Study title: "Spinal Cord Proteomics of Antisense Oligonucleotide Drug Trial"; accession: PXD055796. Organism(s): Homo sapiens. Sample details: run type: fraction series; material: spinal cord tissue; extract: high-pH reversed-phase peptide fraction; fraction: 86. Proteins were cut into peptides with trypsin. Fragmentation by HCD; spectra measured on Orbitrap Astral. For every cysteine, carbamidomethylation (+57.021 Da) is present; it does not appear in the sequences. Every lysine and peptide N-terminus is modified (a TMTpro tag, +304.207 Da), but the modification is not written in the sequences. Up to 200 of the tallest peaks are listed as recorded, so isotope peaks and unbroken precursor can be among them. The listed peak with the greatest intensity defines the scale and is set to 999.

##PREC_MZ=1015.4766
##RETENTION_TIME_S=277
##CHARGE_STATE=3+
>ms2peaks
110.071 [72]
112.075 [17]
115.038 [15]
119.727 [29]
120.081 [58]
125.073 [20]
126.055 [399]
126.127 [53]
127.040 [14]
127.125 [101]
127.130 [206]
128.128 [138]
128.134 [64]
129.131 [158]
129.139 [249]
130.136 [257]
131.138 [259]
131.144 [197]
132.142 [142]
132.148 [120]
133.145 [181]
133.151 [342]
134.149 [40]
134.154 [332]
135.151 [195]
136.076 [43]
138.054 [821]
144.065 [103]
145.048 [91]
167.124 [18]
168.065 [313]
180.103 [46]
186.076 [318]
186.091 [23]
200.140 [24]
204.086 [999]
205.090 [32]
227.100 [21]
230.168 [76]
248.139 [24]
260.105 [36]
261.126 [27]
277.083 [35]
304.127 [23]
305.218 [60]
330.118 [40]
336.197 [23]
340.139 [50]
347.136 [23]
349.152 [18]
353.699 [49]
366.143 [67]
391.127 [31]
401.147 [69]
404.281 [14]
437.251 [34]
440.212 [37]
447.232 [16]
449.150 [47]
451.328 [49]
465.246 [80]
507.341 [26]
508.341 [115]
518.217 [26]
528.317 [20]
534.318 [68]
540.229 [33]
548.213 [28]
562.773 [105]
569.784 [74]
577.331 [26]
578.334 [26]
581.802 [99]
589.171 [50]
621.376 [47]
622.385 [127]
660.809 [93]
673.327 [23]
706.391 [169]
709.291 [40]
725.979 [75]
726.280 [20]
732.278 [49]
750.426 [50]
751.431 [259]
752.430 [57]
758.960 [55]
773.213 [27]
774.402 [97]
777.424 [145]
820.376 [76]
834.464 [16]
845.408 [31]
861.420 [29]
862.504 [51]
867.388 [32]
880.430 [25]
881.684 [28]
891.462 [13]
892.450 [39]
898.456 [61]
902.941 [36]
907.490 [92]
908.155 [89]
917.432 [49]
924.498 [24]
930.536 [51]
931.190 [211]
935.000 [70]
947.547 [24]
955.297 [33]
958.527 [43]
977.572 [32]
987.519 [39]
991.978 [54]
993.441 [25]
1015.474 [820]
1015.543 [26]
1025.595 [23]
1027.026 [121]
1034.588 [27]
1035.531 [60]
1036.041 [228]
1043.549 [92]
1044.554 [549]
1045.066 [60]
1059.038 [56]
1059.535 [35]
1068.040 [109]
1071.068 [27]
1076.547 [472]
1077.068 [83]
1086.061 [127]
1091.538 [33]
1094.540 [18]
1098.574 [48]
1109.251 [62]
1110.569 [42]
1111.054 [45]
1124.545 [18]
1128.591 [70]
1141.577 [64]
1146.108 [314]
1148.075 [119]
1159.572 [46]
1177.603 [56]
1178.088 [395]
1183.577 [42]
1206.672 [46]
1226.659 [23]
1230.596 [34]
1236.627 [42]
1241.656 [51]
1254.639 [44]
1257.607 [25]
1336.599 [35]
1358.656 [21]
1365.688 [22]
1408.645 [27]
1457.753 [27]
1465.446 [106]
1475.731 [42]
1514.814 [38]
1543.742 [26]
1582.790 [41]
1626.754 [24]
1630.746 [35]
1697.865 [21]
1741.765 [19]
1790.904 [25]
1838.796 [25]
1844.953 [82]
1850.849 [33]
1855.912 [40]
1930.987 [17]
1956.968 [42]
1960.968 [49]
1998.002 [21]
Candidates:
  CIQAN(HexNAc2Hex3)YSLM(ox)ENGK | high
Calculated monoisotopic mass: 3043.4122 Da | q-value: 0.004 | From protein: Apolipoprotein D (APOD, P05090) | Organism: Homo sapiens | Neutral mass: 3043.408 Da | Order not shown by the fragments: I2-Q3, N5-Y6
Peaks accounted for:
126.127  tag reporter
127.125  tag reporter
127.130  tag reporter
128.128  tag reporter
128.134  tag reporter
129.131  tag reporter
129.139  tag reporter
130.136  tag reporter
131.138  tag reporter
131.144  tag reporter
132.142  tag reporter
132.148  tag reporter
133.145  tag reporter
133.151  tag reporter
134.149  tag reporter
134.154  tag reporter
135.151  tag reporter
136.076  immonium Y
138.054  HexNAc fragment
144.065  HexNAc fragment
168.065  HexNAc-2H2O
186.076  HexNAc-H2O
204.086  HexNAc
205.090  HexNAc isotope
261.126  LM(ox) internal
277.083  M(ox)E internal
349.152  ANY internal
366.143  HexHexNAc
391.127  M(ox)EN internal
437.251  a1
451.328  y1
465.246  b1
508.341  y2
622.385  y3
706.391  b3
751.431  y4
752.430  y4 isotope
777.424  b4
834.464  y5-CH4SO
898.456  y5
947.547  y6-CH4SO
1015.474  precursor+++
1034.588  y7-CH4SO
1076.547  Y0++
1098.574  y7
1141.577  b7
1178.088  Y1++
1226.659  a8
1236.627  b8-H2O
1254.639  b8